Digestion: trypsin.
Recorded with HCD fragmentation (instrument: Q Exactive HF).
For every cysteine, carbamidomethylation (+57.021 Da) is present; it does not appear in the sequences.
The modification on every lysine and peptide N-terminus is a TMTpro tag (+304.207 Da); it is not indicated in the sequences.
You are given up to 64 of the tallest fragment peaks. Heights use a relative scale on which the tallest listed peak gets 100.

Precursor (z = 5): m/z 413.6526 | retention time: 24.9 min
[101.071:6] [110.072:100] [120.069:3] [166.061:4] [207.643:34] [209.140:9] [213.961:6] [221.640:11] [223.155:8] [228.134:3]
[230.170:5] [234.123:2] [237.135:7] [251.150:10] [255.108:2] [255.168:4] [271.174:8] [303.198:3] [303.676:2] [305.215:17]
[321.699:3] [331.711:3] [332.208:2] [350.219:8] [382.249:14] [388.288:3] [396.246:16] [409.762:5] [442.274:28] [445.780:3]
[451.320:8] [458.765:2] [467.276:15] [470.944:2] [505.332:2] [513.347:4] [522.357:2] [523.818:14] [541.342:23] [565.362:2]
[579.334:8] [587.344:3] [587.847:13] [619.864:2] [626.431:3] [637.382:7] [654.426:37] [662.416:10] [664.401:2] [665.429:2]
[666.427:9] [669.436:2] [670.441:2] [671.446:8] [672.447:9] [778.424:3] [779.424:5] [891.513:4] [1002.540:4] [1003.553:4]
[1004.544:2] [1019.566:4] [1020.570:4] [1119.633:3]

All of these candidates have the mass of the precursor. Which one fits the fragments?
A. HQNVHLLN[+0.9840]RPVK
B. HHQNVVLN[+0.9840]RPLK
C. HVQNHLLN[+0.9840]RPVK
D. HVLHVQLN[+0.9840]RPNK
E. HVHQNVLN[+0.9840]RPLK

Answer: D, HVLHVQLN[+0.9840]RPNK.

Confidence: almost certain
Marked peaks: 110.072 -> immonium H | 654.426 -> b3 | 442.274 -> b1 | 541.342 -> b2 | 305.215 -> cleaved tag | 396.246 -> b4 2+ | 467.276 -> y5 2+ | 523.818 -> y6 2+ | 587.847 -> y7 2+ | 221.640 -> b1 2+ | 662.416 -> y3 | 251.150 -> int LH | 209.140 -> int HV-CO | 271.174 -> b2 2+ | 223.155 -> int LH-CO | 350.219 -> int VLH | 451.320 -> y1 | 579.334 -> y7-NH3 2+ | 637.382 -> y8 2+ | 237.135 -> int HV | 101.071 -> immonium Q | 409.762 -> y4 2+ | 513.347 -> a2 | 626.431 -> a3 | 228.134 -> int VQ | 331.711 -> y3 2+ | 445.780 -> b5 2+ | 470.944 -> y9 3+ | 458.765 -> y5-NH3 2+ | 565.362 -> y2